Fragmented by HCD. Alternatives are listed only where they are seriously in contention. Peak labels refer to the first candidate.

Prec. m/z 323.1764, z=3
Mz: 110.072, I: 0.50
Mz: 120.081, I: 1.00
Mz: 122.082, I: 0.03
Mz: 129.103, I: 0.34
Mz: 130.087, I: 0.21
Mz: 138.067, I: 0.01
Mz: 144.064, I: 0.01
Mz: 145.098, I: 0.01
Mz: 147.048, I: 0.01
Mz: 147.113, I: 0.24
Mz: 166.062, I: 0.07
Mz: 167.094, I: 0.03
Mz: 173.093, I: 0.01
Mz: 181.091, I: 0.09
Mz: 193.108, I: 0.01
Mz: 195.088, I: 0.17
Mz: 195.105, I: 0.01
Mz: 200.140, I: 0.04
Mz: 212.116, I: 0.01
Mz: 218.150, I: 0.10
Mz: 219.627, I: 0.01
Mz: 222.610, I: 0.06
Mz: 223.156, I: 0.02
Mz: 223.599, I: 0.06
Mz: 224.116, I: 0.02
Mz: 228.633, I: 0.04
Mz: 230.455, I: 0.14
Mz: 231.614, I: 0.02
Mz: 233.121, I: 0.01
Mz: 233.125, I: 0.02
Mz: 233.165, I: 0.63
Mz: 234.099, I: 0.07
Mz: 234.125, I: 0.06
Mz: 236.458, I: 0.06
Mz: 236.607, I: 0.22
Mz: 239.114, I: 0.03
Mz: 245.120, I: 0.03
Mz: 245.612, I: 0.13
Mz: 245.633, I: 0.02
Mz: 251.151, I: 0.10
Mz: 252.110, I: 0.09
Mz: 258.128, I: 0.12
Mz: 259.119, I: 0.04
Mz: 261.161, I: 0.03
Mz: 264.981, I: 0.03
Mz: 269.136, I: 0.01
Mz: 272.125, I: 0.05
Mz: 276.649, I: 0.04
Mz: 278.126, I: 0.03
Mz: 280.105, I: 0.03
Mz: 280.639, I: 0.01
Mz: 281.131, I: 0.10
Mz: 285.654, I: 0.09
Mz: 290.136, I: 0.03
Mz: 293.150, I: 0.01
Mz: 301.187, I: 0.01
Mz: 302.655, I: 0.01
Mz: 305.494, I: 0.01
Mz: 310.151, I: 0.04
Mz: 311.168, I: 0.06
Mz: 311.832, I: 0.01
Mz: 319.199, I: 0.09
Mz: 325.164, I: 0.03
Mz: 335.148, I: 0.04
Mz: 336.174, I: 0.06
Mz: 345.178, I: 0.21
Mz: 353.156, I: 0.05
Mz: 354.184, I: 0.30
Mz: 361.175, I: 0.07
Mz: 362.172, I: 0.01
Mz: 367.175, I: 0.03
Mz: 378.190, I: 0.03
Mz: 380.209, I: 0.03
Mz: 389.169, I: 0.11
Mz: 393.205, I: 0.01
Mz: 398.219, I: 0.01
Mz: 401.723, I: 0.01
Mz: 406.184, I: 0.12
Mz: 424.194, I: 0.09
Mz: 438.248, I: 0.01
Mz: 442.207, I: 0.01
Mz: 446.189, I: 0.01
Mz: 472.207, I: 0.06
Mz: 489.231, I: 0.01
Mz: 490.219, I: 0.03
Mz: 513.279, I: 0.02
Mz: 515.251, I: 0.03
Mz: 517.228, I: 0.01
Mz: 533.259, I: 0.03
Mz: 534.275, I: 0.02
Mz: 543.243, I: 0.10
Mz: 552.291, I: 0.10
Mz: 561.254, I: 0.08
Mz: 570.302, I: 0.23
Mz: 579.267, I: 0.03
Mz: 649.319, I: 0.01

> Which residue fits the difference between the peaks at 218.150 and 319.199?
Gap 101.049: threonine (T), residue mass 101.048.

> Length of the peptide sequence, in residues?
It has 9 residues.

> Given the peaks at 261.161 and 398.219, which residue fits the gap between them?
Difference 137.058, in line with histidine (H) (residue mass 137.059).

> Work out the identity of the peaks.
* 147.11 = y1
* 218.15 = y2
* 319.20 = y3
* 228.63 = y4(2+)
* 513.28 = y5
* 570.30 = y6
* 285.65 = y6(2+)
* 354.18 = y7(2+)
* 236.46 = y7(3+)
* 261.16 = b2
* 398.22 = b3
* 649.32 = b6
* 325.16 = b6(2+)
* 129.10 = y1-H2O
* 130.09 = y1-NH3
* 200.14 = y2-H2O
* 301.19 = y3-H2O
* 438.25 = y4-H2O
* 219.63 = y4-H2O(2+)
* 552.29 = y6-H2O
* 276.65 = y6-H2O(2+)
* 345.18 = y7-H2O(2+)
* 401.72 = y8-H2O(2+)
* 380.21 = b3-H2O
* 233.17 = a2
* 145.10 = internal TA-CO
* 167.09 = internal HG-CO
* 173.09 = internal TA
* 195.09 = internal HG
* 223.16 = internal IH-CO
* 239.11 = internal HT
* 251.15 = internal IH
* 252.11 = internal HGG
* 310.15 = internal HTA
* 353.16 = internal GGHT
* 367.18 = internal GHTA
* 389.17 = internal HGGH
* 110.07 = imm(H)
* 120.08 = imm(F)

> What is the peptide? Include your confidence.
FIHGGHTAK
Reliability: confident, 99%
Alternative assignments: none in contention